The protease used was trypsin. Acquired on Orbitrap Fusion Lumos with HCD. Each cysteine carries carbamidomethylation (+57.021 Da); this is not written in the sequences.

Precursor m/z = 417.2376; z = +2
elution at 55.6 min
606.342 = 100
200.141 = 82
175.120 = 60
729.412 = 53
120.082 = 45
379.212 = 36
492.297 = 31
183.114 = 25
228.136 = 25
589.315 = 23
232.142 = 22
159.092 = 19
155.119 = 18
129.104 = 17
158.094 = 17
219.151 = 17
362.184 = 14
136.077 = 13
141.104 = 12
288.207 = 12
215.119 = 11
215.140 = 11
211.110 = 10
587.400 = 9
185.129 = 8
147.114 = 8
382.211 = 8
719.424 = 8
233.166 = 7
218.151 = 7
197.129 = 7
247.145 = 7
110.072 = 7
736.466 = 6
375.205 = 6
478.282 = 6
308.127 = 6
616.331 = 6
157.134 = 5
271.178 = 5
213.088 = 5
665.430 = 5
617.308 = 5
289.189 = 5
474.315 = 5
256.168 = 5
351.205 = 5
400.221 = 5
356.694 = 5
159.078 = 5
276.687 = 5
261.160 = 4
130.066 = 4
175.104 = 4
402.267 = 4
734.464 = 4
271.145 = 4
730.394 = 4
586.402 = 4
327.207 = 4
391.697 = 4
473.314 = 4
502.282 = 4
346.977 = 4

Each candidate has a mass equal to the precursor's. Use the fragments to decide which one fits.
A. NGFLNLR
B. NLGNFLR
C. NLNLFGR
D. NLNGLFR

C

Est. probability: 99%
Marked peaks:
imm. F	120.082
y1-17	158.094
y1	175.120
a2	200.141
b2-17	211.110
y2-17	215.119
b2	228.136
y2	232.142
int LF-28	233.166
int LF	261.160
y3-17	362.184
int NLF	375.205
y3	379.212
y4	492.297
y5-17	589.315
y5	606.342
y6	719.424